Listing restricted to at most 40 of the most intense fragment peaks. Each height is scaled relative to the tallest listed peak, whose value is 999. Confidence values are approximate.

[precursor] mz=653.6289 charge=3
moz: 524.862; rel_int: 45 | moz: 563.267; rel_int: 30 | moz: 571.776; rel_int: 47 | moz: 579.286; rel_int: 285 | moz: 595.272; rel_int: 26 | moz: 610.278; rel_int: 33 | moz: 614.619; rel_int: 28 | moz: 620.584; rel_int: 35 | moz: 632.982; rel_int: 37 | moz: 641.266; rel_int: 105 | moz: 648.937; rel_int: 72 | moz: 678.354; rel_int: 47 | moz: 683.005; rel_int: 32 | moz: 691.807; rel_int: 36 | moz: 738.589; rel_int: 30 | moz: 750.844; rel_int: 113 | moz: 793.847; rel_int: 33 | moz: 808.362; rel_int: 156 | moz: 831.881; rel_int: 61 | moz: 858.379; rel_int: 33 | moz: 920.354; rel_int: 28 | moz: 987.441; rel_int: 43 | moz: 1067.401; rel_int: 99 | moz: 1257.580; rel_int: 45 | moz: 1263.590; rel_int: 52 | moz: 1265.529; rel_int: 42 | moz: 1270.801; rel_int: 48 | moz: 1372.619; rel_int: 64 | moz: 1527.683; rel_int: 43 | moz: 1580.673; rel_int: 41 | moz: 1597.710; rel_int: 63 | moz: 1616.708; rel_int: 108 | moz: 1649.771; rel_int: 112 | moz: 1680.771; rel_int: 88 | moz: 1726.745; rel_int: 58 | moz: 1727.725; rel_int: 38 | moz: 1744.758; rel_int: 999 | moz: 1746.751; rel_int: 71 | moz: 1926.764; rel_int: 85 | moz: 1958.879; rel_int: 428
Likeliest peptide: TLEDQDREFM(ox)VFADAR
Posterior probability: 0.99
Not ruled out: none
Molecular formula: C83H127N23O30S
Precursor mass error: -9.8 ppm
Share of listed intensity explained: 66%
Backbone bonds with an ion: 10 of 15
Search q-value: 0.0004
From protein: UDP-glucuronosyltransferase 1A7 (UGT1A7, Q9HAW7)
Species: Homo sapiens
Observed mass: 1957.865 Da
Peak labels: {"y5": 579.286, "b10²⁺": 641.266, "y6": 678.354, "y12²⁺": 750.844, "y13²⁺": 808.362, "b7": 858.379, "b8": 987.441, "y10": 1257.580, "y11": 1372.619, "b12": 1527.683, "y13-H2O": 1597.710, "y14-H2O": 1726.745, "y14-NH3": 1727.725, "y14": 1744.758, "p": 1958.879}

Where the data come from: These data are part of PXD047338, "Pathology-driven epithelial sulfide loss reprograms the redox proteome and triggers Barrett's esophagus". Sample organism: Homo sapiens. Sample details: material: esophageal biopsy. Enzyme used for proteolysis: trypsin. The instrument used was timsTOF Pro 2.